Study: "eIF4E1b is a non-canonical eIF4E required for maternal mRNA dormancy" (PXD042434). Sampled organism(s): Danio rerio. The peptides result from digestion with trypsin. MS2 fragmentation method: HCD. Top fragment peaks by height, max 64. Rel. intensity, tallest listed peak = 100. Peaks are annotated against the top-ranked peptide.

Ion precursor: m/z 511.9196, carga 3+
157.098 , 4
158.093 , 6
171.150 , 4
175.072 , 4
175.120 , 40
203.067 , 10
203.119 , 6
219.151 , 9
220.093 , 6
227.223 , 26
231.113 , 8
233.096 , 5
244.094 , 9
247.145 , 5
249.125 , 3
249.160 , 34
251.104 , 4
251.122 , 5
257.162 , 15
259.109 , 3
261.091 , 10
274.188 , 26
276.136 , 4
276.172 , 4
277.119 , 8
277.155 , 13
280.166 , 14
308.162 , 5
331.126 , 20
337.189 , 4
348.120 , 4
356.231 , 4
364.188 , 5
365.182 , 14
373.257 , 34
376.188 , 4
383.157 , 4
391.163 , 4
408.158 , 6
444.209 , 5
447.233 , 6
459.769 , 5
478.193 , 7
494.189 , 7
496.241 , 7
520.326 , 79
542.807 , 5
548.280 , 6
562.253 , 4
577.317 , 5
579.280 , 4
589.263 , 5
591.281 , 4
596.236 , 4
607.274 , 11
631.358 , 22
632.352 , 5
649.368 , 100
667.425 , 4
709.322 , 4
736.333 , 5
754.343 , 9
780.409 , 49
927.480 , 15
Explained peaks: 175.120 -> y1, 274.188 -> y2, 373.257 -> y3, 520.326 -> y4, 649.368 -> y5, 780.409 -> y6, 927.480 -> y7, 277.155 -> b2, 364.188 -> b3, 607.274 -> b5, 754.343 -> b6, 158.093 -> y1-NH3, 257.162 -> y2-NH3, 356.231 -> y3-NH3, 631.358 -> y5-H2O, 589.263 -> b5-H2O, 736.333 -> b6-H2O, 249.160 -> a2, 579.280 -> a5, 175.072 -> SD-CO internal, 203.067 -> SD internal, 219.151 -> FV-CO internal, 233.096 -> ME-CO internal, 244.094 -> DQ internal, 247.145 -> FV internal, 249.125 -> EF-CO internal, 251.104 -> YS internal, 259.109 -> EF-H2O internal, 261.091 -> ME internal, 276.136 -> QF internal, 277.119 -> EF internal, 331.126 -> SDQ internal, 376.188 -> EFV internal, 391.163 -> DQF internal, 408.158 -> FME internal, 478.193 -> SDQF internal, 494.189 -> YSDQ internal
First choice: LYSDQFMEFVVR
Estimated confidence: almost certain, 99%
PTMs: none | Monoisotopic mass: 1532.7334 Da | Share of listed intensity explained: 78% | Bond coverage: 9 of 11 | Residues the ladder does not order: L1-Y2, D4-Q5